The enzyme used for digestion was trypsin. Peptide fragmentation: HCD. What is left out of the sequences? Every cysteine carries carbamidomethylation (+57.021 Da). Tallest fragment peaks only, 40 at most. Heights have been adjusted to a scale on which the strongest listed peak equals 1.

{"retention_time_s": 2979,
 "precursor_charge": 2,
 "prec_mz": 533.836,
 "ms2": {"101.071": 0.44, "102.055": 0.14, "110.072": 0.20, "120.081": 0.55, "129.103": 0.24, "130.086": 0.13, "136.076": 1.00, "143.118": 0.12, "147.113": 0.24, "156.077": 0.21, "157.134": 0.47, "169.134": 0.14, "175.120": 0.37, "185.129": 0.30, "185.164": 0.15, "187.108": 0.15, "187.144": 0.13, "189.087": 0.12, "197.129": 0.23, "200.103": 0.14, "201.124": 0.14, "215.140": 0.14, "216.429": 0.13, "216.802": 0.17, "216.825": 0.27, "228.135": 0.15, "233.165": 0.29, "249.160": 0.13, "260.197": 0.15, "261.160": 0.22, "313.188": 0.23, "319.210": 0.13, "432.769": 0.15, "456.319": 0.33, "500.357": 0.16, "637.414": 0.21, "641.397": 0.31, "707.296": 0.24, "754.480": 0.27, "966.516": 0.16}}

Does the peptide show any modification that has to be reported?
No reportable modification.

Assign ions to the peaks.
| m/z | ion |
|---|---|
| 101.071 | Imm-Q |
| 129.103 | y1-H2O |
| 130.086 | y1-NH3 |
| 147.113 | y1 |
| 157.134 | a2 |
| 185.129 | b2 |
| 260.197 | y2 |
| 313.188 | b3 |
| 456.319 | y4 |
| 641.397 | y6 |
| 754.480 | y7 |

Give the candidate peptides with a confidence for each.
{"LAQIANPVIK": "99%"}

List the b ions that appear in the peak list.
b2 and b3.